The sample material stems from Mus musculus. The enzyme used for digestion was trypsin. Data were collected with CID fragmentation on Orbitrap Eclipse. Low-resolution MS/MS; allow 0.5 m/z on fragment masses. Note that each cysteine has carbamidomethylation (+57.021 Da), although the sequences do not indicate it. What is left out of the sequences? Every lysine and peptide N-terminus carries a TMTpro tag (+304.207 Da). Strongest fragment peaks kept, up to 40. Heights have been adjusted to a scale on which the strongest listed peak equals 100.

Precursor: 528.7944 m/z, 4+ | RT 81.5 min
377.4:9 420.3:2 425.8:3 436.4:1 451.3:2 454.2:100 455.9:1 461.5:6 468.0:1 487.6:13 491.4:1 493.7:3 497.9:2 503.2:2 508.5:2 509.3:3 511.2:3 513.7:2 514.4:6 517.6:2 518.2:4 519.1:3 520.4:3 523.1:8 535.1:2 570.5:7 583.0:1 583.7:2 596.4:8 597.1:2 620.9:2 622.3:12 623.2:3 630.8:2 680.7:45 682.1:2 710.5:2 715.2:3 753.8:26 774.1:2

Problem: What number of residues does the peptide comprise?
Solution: Residue count: 14.

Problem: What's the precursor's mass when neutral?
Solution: That works out to 2111.148 Da: (m/z − 1.00728) × 4.

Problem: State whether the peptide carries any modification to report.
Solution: No reportable modification.

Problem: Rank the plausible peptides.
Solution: YPGMPAFAPDKPGR
Certainty: very high, 99%
Alternative assignments: none in contention

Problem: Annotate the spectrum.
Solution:
ion	m/z
b4^2	377.4
y10^3	454.2
y6^2	487.6
y7^2	523.1
b8^2	570.5
y8^2	596.4
b3	622.3
b3 13C	623.2
y10^2	680.7